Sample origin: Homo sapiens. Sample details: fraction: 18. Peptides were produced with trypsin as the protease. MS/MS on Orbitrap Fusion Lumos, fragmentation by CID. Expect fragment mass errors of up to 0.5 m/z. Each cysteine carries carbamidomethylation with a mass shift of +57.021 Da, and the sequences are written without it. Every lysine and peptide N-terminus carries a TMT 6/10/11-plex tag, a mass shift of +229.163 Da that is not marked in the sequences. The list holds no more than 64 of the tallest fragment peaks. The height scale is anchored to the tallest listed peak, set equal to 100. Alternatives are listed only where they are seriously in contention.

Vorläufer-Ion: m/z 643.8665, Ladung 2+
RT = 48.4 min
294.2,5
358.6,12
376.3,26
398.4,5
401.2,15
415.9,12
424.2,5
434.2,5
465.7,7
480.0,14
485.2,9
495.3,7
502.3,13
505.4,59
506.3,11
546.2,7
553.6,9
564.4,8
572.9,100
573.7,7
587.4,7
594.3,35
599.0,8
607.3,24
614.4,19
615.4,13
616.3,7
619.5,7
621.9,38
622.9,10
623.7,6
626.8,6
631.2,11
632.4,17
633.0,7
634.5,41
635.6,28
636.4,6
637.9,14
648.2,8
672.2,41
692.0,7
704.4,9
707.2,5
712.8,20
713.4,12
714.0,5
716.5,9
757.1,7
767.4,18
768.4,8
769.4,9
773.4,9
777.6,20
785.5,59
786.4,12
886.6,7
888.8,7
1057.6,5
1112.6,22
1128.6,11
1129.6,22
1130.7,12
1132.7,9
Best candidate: GNLGTIPTER (0.99)
PTMs: only the fixed ones
Theoretical neutral mass: 1285.7193 Da
Explained intensity: 23%
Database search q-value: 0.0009
Protein match: Protein prenyltransferase alpha subunit repeat-containing protein 1 (PTAR1, Q7Z6K3)
Protein positions: 163-172
Precursor neutral mass: 1285.718 Da
Order not fixed by the main ion series: G1-N2, P7-E9
Marked peaks: b2 = 401.2; y4-NH3 = 485.2; y4 = 502.3; y5 = 615.4; prec-H2O++ = 634.5; y6 = 716.5; b6-H2O = 767.4; y7 = 773.4; b6 = 785.5; b6 isotope = 786.4; y8 = 886.6; b9 = 1112.6